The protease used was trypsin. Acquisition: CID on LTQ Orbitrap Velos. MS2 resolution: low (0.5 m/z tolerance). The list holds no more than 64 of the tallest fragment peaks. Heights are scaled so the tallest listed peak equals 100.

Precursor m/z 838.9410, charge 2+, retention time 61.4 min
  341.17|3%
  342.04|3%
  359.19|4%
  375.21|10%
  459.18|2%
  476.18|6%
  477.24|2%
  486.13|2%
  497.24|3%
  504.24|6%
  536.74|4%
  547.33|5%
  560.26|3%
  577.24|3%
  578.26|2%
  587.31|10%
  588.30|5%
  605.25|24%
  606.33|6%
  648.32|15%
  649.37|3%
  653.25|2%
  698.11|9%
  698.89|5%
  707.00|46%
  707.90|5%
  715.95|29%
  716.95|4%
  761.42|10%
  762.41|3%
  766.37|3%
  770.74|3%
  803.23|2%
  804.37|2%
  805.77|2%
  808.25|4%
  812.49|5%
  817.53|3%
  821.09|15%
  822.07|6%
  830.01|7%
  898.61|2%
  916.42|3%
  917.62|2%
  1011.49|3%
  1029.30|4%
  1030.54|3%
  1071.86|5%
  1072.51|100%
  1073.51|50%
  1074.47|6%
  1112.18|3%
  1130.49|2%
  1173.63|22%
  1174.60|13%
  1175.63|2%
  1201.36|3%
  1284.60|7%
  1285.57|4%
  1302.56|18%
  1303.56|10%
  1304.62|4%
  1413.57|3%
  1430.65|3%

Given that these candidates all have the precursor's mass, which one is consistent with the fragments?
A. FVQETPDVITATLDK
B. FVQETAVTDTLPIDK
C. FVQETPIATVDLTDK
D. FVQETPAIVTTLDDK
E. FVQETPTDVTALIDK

FVQETPDVITATLDK (A). Number of matched b and y ions: 19 for A, 10 for B, 12 for C, 10 for D and 11 for E.

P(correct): 0.99
Peaks accounted for:
m/z 375.21: y3 or b3
m/z 459.18: y4-NH3
m/z 486.13: b4-H2O
m/z 504.24: b4
m/z 536.74: y10 2+
m/z 547.33: y5
m/z 577.24: a5
m/z 587.31: b5-H2O or y11 2+
m/z 605.25: b5
m/z 606.33: b5 13C
m/z 648.32: y6
m/z 649.37: y6 13C
m/z 707.00: y13-H2O 2+
m/z 715.95: y13 2+
m/z 761.42: y7
m/z 762.41: y7 13C
m/z 830.01: precursor-H2O 2+
m/z 916.42: b8
m/z 1011.49: b9-H2O
m/z 1072.51: y10
m/z 1073.51: y10 13C
m/z 1130.49: b10
m/z 1173.63: y11
m/z 1174.60: y11 13C
m/z 1302.56: y12 or b12
m/z 1430.65: y13